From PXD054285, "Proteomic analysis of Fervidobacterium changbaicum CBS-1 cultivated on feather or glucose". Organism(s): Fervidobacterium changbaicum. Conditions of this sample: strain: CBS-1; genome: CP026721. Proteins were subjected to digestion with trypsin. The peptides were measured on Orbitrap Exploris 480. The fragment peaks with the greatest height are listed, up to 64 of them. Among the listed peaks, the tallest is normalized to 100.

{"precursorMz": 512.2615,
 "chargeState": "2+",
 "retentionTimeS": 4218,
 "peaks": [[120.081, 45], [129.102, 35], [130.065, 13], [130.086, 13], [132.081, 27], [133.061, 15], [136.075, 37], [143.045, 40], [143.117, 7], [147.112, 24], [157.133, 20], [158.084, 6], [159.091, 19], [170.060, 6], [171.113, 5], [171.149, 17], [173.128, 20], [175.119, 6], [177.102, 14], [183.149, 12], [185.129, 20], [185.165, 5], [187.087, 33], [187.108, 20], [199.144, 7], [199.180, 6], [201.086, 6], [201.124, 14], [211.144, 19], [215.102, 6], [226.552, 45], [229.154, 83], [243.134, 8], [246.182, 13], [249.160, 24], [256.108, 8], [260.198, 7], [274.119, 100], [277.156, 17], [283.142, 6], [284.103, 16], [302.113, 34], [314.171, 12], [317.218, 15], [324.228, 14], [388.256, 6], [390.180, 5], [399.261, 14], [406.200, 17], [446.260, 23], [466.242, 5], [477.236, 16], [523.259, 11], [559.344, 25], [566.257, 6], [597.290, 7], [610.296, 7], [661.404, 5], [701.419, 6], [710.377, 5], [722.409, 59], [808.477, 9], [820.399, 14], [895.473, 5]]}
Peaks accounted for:
- 147.112: y1+
- 246.182: y2+
- 317.218: y3+
- 446.260: y4+
- 559.344: y5+
- 722.409: y6+
- 302.113: b2+
- 129.102: y1-H2O+
- 130.086: y1-NH3+
- 229.154: y2-NH3+
- 284.103: b2-H2O+
- 274.119: a2+
- 314.171: int. IEA
- 406.200: int. YIE
- 477.236: int. YIEA
- 136.075: immonium Y
- 159.091: immonium W
Matches:
  DWYIEAVK (0.99)
Mods: none | Monoisotopic mass: 1022.5073 Da | Error: +1.1 ppm | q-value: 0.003 | Source protein: Valine--tRNA ligase (valS, A0ABX5QU96) | Peptide ends: one end was not made by the enzyme | Stretches of unproven order: D1-W2